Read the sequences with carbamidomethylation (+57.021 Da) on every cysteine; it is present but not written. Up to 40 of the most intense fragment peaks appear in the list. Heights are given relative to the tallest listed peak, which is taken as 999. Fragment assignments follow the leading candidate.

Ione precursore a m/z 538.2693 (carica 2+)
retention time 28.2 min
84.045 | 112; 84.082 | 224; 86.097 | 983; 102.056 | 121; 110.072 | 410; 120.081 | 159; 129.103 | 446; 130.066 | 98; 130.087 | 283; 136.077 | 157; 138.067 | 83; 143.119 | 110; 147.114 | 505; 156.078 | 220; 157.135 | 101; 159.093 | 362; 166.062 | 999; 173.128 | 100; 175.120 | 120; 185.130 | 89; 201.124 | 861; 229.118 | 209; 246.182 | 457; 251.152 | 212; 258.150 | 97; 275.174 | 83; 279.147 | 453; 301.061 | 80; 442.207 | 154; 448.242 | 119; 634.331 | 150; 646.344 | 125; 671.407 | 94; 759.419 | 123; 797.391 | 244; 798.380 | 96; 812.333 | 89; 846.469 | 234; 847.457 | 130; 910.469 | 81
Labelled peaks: 147.114 is y1 | 246.182 is y2 | 448.242 is y4 | 634.331 is y5 | 797.391 is y6 | 910.469 is y7 | 166.062 is b1 | 279.147 is b2 | 442.207 is b3 | 129.103 is y1-H2O | 130.087 is y1-NH3 | 812.333 is b6-H2O | 138.067 is a1 | 251.152 is a2 | 84.082 is K-NH3 immonium | 86.097 is L/I immonium | 110.072 is H immonium | 136.077 is Y immonium | 159.093 is W immonium
Best hit: [Formyl]-HIYWSDVK (prob. 90%)
Elemental formula: C51H70N12O14 | Calculated mass: 1074.5134 Da | Backbone bonds with an ion: 6 of 7 | From protein: Low-density lipoprotein receptor-related protein 2 (LRP2, P98164) | Residues: 4155-4162 | Residues the ladder does not order: S5-D6

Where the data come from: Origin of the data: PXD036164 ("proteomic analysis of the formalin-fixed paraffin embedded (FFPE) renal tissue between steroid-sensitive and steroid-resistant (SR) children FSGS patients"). The sample material stems from Homo sapiens. Recorded for this sample: material: kidney biopsy, formalin-fixed paraffin-embedded; clinical group: focal segmental glomerulosclerosis (children). Digest: trypsin. Fragment spectra were generated by HCD and measured on Q Exactive HF.